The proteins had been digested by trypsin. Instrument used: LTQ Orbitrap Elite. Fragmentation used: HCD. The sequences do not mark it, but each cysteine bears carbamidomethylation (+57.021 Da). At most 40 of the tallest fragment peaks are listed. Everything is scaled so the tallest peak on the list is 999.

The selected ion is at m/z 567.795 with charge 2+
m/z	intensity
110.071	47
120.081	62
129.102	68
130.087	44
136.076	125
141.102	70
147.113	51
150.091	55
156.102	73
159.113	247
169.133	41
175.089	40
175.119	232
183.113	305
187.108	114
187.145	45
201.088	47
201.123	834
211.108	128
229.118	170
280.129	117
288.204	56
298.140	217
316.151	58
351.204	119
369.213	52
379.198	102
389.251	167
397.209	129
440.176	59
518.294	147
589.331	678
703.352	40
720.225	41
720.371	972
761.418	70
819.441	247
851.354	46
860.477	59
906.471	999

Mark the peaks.
| m/z | ion |
|---|---|
| 175.119 | y1+ |
| 288.204 | y2+ |
| 389.251 | y3+ |
| 518.294 | y4+ |
| 589.331 | y5+ |
| 720.371 | y6+ |
| 819.441 | y7+ |
| 906.471 | y8+ |
| 229.118 | b2+ |
| 316.151 | b3+ |
| 703.352 | y6-NH3+ |
| 211.108 | b2-H2O+ |
| 298.140 | b3-H2O+ |
| 397.209 | b4-H2O+ |
| 201.123 | a2+ |
| 159.113 | internal VS-CO |
| 187.108 | internal VS |
| 201.088 | internal AE |

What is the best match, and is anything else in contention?
EVSVMAETIR
Est. probability: 99%

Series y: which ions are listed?
y1, y2, y3, y4, y5, y6, y7 and y8.